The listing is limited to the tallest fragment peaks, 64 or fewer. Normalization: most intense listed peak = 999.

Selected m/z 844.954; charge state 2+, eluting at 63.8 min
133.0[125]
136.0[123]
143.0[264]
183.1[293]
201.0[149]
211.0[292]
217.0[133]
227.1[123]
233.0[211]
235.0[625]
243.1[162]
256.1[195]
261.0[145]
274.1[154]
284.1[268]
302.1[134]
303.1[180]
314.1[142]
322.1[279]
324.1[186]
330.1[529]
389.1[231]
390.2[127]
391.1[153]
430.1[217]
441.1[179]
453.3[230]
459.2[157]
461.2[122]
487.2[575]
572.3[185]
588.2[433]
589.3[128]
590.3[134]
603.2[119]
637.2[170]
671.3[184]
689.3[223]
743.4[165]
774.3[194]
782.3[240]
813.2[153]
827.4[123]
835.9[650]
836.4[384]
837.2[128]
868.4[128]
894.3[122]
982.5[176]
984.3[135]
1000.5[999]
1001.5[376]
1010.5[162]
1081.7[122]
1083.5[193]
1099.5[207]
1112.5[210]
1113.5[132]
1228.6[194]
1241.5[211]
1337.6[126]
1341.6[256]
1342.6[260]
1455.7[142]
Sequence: HPILEVPESVTGPWK 0.99
Modified residues: none | Monoisotopic mass: 1687.8934 Da | Cleavages seen: 9 of 14 | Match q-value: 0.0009 | Measured neutral mass: 1687.893 Da | Order not shown by the fragments: H1-P2, P7-E8, S9-V10, P13-K15
Peak identities: 430.1 (y3), 487.2 (y4), 588.2 (y5), 774.3 (y7), 1000.5 (y9), 1099.5 (y10), 1228.6 (y11), 1341.6 (y12), 235.0 (b2), 461.2 (b4), 590.3 (b5), 689.3 (b6), 982.5 (y9-H2O), 217.0 (b2-H2O), 330.1 (b3-H2O), 572.3 (b5-H2O), 671.3 (b6-H2O), 1083.5 (b10-H2O), 1241.5 (b12-H2O), 835.9 (precursor-H2O 2+), 589.3 (y5 13C), 1001.5 (y9 13C), 1342.6 (y12 13C)

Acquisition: Digestion was done with trypsin. Fragmentation | HCD. MS2 resolution: low (0.5 m/z tolerance).